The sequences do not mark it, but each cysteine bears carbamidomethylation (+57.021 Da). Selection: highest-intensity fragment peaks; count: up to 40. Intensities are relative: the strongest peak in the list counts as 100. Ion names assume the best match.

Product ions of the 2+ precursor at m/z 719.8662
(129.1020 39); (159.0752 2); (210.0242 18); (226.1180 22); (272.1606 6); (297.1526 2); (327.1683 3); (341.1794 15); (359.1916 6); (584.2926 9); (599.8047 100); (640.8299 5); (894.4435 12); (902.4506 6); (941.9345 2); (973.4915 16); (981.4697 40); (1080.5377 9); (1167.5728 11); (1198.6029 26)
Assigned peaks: 894.4435 = y8; 981.4697 = y9; 1080.5377 = y10; 1167.5728 = y11; 584.2926 = y11 2+; 640.8299 = y12 2+; 159.0752 = b2; 272.1606 = b3; 359.1916 = b4; 129.1020 = y1-H2O; 341.1794 = b4-H2O
Likeliest peptide: TGLSVSGAFRDSNK
Estimated confidence: probable, 90%
Mods: none
Measured neutral mass: 1437.718 Da
Order taken from the database: T1-G2, G7-K14

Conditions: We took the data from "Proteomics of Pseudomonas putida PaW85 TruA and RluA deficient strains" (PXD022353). Sample organism: Pseudomonas putida KT2440. Recorded for this sample: strain: PaW85 (KT2440 isogenic); material: whole cells; genotype: rluA deletion; medium: M9 glucose + casamino acids; time: mid-log phase. Digestion protease: trypsin. Instrument for these spectra: LTQ Orbitrap XL.